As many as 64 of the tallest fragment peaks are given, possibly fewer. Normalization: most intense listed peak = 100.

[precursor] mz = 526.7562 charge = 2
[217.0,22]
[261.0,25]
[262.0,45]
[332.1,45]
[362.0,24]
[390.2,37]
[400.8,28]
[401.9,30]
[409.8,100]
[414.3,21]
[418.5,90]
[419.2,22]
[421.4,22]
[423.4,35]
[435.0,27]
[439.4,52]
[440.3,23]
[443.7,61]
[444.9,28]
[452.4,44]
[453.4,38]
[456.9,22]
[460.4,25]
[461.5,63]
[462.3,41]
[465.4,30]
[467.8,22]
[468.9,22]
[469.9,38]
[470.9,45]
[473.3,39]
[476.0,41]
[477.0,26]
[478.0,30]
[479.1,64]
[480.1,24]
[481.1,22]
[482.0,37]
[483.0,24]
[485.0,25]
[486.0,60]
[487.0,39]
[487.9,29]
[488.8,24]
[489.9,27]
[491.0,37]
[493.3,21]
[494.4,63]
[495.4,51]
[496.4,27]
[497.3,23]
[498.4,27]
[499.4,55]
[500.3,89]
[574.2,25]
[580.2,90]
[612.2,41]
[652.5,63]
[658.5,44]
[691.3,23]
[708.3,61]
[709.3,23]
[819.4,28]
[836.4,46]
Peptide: TDQQTFANK [99%]
Modifications: none | Calculated monoisotopic mass: 1051.4934 Da | Precursor mass error: +4.2 ppm | Explained intensity: 19% | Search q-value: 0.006
Labelled peaks: 217.0 b2, 261.0 y2, 332.1 y3, 479.1 y4, 480.1 y4 M+1, 574.2 b5, 580.2 y5, 691.3 y6-NH3, 708.3 y6, 709.3 y6 M+1, 819.4 y7-NH3, 836.4 y7

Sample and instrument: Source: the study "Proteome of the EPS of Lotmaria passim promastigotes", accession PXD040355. The study characterises the protein composition of extracellular polymeric substances (EPS) with extracellular vesicles secreted by promastigotes of the honeybee trypanosomatid parasite Lotmaria passim. EPS from late-log cultures was collected by ultracentrifugation and profiled by LC-MS/MS, and the protein list was compared with published vesicle proteomes of other trypanosomatids. Protein digestion was performed with trypsin. Which instrument and fragmentation? LTQ Orbitrap Velos and CID. Fragment tolerance: 0.5 m/z.